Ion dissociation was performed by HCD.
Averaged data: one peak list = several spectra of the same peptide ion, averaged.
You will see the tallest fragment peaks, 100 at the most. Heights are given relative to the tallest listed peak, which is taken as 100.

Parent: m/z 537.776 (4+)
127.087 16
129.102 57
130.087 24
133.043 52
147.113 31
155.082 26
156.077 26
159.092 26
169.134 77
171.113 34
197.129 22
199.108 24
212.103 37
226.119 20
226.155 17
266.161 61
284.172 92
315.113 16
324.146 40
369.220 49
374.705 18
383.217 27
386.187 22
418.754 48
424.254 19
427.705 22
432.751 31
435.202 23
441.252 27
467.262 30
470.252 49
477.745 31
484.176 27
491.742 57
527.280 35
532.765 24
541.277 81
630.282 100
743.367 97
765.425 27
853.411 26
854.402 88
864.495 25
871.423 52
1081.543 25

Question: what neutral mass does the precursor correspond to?
The expression (m/z − 1.00728) × 4 evaluates to 2147.075 Da.

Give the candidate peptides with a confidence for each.
PTNKPNLVC(+57.02)GPVQIC(+57.02)WHK (prob. 99%)

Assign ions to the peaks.
ion	m/z
y1	147.113
y2	284.172
y3	470.252
y4	630.282
y5	743.367
y6	871.423
b2	199.108
b7	765.425
b7++	383.217
b8	864.495
b8++	432.751
b10	1081.543
b10++	541.277
y1-H2O	129.102
y1-NH3	130.087
y2-H2O	266.161
y6-NH3++	427.705
b7-NH3++	374.705
b10-NH3++	532.765
a2	171.113
internal GP-CO	127.087
internal GP	155.082
internal PV-CO	169.134
internal PV	197.129
internal PN	212.103
internal KP	226.155
internal C(+57.02)GP	315.113
internal WH	324.146
internal PNLV	424.254
internal TNKP	441.252
internal C(+57.02)WH	484.176
Imm-C(cam)	133.043
Imm-W	159.092

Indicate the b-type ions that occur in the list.
b2, b7, b8 and b10.

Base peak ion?
The peak at m/z 630.282 is the ion y4, which here means the last 4 residues (CWHK), charge 1+.

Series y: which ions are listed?
y1, y2, y3, y4, y5 and y6.